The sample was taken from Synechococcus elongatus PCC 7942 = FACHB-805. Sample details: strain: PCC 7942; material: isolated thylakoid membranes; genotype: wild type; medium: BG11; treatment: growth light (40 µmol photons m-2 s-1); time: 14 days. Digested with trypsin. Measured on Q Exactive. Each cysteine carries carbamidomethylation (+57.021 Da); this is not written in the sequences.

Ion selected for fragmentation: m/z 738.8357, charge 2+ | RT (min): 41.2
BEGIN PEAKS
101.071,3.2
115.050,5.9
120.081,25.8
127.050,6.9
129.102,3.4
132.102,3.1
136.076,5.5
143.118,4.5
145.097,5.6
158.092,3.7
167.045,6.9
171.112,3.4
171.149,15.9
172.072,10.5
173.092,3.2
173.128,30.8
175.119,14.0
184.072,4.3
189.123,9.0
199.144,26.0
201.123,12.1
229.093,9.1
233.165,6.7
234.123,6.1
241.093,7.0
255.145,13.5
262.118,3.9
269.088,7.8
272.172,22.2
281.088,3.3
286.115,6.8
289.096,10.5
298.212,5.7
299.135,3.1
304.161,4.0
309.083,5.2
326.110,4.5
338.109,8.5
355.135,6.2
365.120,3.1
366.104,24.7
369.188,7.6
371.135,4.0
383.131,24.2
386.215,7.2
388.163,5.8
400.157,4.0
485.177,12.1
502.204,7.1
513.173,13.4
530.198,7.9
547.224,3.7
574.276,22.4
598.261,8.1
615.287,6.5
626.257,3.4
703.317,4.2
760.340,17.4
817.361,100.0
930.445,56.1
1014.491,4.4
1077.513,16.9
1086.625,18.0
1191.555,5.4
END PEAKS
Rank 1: GGGNNFLGGEGMNPR (prob. 0.99)
Modified residues: none | Formula: C60H93N21O21S | Calculated monoisotopic mass: 1475.6576 Da | Precursor error: -0.5 ppm | Explained intensity: 57% | Precursor neutral mass: 1475.657 Da | Order taken from the database: G11-M12
What each peak is:
ion	m/z
b2	115.05
F immonium	120.08
int LG-CO	143.12
y1-NH3	158.09
int LG	171.11
b3	172.07
y1	175.12
int NN	229.09
int NF-CO	234.12
y2-NH3	255.15
int NF	262.12
b4-NH3	269.09
y2	272.17
b4	286.12
y3-NH3	369.19
b5-NH3	383.13
y3	386.22
b5	400.16
b6-NH3	530.20
b6	547.22
y5	574.28
y6	703.32
y7	760.34
y8	817.36
y9	930.45
y10	1077.51
y11	1191.56